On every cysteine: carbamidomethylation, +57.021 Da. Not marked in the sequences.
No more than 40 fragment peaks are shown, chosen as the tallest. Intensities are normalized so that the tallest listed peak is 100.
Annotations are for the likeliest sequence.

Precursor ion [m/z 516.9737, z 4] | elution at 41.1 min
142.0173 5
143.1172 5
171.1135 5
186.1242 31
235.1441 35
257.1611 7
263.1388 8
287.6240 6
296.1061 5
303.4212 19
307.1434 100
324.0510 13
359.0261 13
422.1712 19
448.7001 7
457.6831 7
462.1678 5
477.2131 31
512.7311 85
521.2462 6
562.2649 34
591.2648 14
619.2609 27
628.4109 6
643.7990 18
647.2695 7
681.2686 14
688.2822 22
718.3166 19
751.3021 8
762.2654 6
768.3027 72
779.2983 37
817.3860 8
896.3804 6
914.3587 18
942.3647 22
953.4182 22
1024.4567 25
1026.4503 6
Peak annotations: int. VA-28 143.1172, int. VA 171.1135, int. GK 186.1242, int. YV-28 235.1441, int. AGK 257.1611, int. YV 263.1388, y2 307.1434, y3 422.1712, y7^2 448.7001, int. SCVD 462.1678, y8^2 477.2131, y9^2 512.7311, y10^2 562.2649, a5 591.2648, b5 619.2609, y11^2 643.7990, y5 681.2686, a6 751.3021, b6-17 762.2654, y6 768.3027, b6 779.2983, a7 914.3587, b7 942.3647, y8 953.4182, y9 1024.4567
Call: NSRCTCYVAGKSCVDCK
Certainty: 99%
Modified residues: only the fixed ones; Precursor mass error: +0.6 ppm; Intensity explained: 81%; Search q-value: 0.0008; Observed mass: 2063.866 Da; Residues whose order the peaks leave open: N1-T5, C13-V14, C16-K17

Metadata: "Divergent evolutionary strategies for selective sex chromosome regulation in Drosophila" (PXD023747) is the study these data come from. Sample species: Drosophila virilis. Experimental condition: treatment: FLAG pull-down of MSL2vir-FLAG; extract: anti-FLAG affinity purification, on-bead tryptic digest. The peptides result from digestion with trypsin. Instrument used: Q Exactive HF. Fragmentation used: HCD.